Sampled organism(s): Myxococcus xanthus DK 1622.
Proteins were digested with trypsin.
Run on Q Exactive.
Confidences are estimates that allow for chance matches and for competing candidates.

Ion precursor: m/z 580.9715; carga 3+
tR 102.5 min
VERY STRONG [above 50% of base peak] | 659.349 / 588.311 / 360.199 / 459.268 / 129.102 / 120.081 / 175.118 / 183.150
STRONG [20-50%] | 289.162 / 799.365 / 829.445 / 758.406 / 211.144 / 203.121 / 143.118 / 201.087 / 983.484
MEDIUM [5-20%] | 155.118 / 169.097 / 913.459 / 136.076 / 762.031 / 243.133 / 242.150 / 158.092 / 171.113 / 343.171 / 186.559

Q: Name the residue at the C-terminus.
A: Arginine, R.

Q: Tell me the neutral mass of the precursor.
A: 1739.893 Da, i.e. (m/z − 1.00728) × 3.

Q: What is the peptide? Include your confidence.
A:
1. VMGPDDALLAVAEVAGGR, 0.99

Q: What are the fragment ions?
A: {"internal-AV-CO": 143.118, "y1-NH3": 158.092, "internal-AV": 171.113, "y1": 175.118, "internal-AE": 201.087, "a2": 203.121, "internal-AVA": 242.150, "y3": 289.162, "y4-NH3": 343.171, "y4": 360.199, "y5": 459.268, "y6": 588.311, "y7": 659.349, "y8": 758.406, "b8": 799.365, "y9": 829.445, "b10": 983.484}

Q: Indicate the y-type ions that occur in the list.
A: y1, y3, y4, y5, y6, y7, y8 and y9.